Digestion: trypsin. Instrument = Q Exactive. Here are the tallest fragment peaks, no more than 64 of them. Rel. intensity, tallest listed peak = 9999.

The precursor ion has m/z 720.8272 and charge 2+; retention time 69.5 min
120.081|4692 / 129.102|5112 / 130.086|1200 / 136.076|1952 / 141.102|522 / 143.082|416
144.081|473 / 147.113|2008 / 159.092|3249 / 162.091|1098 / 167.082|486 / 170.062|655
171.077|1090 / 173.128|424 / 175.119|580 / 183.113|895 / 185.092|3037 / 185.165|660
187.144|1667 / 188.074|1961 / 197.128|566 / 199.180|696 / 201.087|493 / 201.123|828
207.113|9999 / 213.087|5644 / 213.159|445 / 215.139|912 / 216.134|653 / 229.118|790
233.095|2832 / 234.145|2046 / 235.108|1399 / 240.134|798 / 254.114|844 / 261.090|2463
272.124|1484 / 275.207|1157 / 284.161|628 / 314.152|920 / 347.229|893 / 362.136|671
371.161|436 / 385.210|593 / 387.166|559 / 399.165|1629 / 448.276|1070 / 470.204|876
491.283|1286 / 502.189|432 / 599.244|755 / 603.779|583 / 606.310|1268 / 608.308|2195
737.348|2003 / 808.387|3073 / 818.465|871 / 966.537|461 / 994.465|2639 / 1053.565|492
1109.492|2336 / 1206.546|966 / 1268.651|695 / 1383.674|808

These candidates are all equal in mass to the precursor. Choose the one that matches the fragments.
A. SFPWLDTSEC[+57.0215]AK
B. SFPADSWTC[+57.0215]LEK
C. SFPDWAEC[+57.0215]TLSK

Candidate C, SFPDWAEC[+57.0215]TLSK.

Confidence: 0.99
Assignments: 120.08 (imm. F), 129.10 (y1-H2O), 130.09 (y1-NH3), 147.11 (y1), 159.09 (imm. W), 173.13 (internal LS-CO), 183.11 (internal LS-H2O), 185.09 (internal PD-CO), 187.14 (internal TL-CO), 197.13 (internal TL-H2O), 201.09 (internal AE), 201.12 (internal LS), 207.11 (a2), 213.09 (internal PD), 215.14 (internal TL), 216.13 (y2-H2O), 234.15 (y2), 235.11 (b2), 314.15 (b3-H2O), 347.23 (y3), 387.17 (internal WAE), 399.17 (internal PDW), 448.28 (y4), 470.20 (internal PDWA), 502.19 (internal DWAE), 599.24 (internal PDWAE), 603.78 (y10++), 608.31 (y5), 737.35 (y6), 808.39 (y7), 994.47 (y8), 1109.49 (y9), 1206.55 (y10)